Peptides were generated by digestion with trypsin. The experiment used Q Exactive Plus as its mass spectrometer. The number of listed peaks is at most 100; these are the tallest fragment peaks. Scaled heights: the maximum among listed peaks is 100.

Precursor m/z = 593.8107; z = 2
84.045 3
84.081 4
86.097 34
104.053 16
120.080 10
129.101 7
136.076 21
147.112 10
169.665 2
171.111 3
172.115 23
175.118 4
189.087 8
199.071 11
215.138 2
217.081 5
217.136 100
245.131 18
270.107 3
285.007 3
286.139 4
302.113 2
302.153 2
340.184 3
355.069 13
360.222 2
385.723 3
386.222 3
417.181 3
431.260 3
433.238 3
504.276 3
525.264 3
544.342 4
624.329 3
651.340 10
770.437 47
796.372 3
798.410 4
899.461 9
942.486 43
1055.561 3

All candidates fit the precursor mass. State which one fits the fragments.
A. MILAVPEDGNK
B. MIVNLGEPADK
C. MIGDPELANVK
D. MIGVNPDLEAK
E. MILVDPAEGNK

Answer: C (MIGDPELANVK).

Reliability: 99%
Assignments: 217.136 is a2 | 770.437 is y7 | 942.486 is y9 | 86.097 is L/I immonium | 245.131 is b2 | 104.053 is M immonium | 147.112 is y1 | 129.101 is y1-H2O | 286.139 is internal IGD | 84.081 is K-NH3 immonium | 544.342 is y5 | 624.329 is internal PELANV | 417.181 is b4 | 431.260 is y4 | 84.045 is E-H2O immonium | 270.107 is internal GDP | 385.723 is y7^2+ | 1055.561 is y10 | 340.184 is internal PEL | 171.111 is internal IG | 525.264 is internal PELAN | 302.153 is b3 | 360.222 is y3